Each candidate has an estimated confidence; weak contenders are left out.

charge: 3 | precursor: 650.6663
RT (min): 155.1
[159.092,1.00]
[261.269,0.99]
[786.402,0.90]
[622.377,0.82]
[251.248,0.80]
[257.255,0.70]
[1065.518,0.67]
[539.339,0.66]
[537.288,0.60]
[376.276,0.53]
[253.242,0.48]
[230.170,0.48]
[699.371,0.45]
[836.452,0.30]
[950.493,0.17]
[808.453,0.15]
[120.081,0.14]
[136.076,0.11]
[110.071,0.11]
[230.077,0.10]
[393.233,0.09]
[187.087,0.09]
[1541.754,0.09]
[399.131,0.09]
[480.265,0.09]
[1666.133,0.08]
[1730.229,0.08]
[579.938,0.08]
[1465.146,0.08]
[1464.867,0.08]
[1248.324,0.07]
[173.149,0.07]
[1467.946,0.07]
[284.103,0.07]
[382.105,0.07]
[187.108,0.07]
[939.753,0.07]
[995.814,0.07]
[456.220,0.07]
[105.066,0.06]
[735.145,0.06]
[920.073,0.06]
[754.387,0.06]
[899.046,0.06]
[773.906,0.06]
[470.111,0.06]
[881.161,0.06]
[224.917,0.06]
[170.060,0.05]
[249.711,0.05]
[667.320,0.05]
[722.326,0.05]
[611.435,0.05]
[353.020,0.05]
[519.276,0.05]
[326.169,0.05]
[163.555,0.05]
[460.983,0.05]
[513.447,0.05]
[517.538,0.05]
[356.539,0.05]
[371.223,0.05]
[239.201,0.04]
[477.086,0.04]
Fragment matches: 376.276 is y1 +K[+229.1629], 539.339 is y2 +Y, 699.371 is y3 +C[+57.0215], 786.402 is y4 +S, 393.233 is b1 +[+229.1629]-Y, 480.265 is b2 +S, 537.288 is b3 +G, 836.452 is b5 +LW, 950.493 is b6 +N, 1065.518 is b7 +D, 519.276 is b3-H2O, 808.453 is a5, 187.108 is int(VS), 230.077 is int(ND), 136.076 is imm Y, 159.092 is imm W, 230.170 is tag ion
Sequences that fit:
1. [+229.1629]-YSGLWNDVSC[+57.0215]YK[+229.1629] | very strong
PTMs: a TMT 6/10/11-plex tag on the N-terminus, carbamidomethylation on C10 and a TMT 6/10/11-plex tag on K12
Elemental formula: C83[13C]8H134N18[15N]2O25S
Theoretical neutral mass: 1948.9759 Da
Precursor mass error: +0.6 ppm
Matched intensity: 50%
Species: Mytilus galloprovincialis
Measured neutral mass: 1948.977 Da
Residues the ladder does not order: L4-W5

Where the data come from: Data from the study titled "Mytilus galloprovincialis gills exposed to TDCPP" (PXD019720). This one is from Mytilus galloprovincialis. Conditions of this sample: run type: fraction series; material: gills; mixed conditions: control, solvent control (acetone) and TDCPP 10 µg/L at 7 and 28 days; extract: high pH reversed-phase peptide fraction; fraction: fraction 6. enzyme=trypsin. The measurements were made on LTQ Orbitrap Elite.